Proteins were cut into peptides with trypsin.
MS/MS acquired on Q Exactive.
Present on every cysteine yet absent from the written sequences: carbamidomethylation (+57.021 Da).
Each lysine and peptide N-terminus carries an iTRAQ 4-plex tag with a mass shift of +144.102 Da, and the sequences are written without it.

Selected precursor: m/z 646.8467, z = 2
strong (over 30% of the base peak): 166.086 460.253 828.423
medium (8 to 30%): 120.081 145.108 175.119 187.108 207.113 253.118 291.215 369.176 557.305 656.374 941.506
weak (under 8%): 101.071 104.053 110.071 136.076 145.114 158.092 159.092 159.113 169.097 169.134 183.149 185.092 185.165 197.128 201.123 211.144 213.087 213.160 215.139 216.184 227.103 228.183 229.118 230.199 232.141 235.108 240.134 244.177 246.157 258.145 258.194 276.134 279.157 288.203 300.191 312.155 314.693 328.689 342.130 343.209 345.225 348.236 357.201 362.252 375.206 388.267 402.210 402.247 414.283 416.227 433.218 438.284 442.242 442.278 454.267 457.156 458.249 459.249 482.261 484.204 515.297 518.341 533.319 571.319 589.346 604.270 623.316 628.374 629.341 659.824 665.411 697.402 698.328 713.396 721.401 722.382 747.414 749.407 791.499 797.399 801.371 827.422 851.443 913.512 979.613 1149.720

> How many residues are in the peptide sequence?
The peptide has 11 residues.

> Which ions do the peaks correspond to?
m/z 166.086: y1
m/z 253.118: y2
m/z 244.177: b1
m/z 345.225: b2
m/z 460.253: b3
m/z 557.305: b4
m/z 656.374: b5
m/z 713.396: b6
m/z 828.423: b7
m/z 941.506: b8
m/z 235.108: y2-H2O
m/z 442.242: b3-H2O
m/z 216.184: a1
m/z 628.374: a5
m/z 913.512: a8
m/z 159.113: int(VS-CO)
m/z 169.097: int(VS-H2O)
m/z 169.134: int(PV-CO)
m/z 185.092: int(DP-CO)
m/z 185.165: int(IV-CO)
m/z 187.108: int(VS)
m/z 197.128: int(PV)
m/z 201.123: int(DI-CO)
m/z 213.087: int(DP)
m/z 213.160: int(IV)
m/z 229.118: int(DI)
m/z 300.191: int(IVS)
m/z 312.155: int(DPV)
m/z 369.176: int(DPVG)
m/z 482.261: int(PVGDI)
m/z 120.081: F immonium
m/z 145.108: intact tag

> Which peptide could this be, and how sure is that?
{"VTDPVGDIVSF": 0.99}

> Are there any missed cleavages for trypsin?
Zero.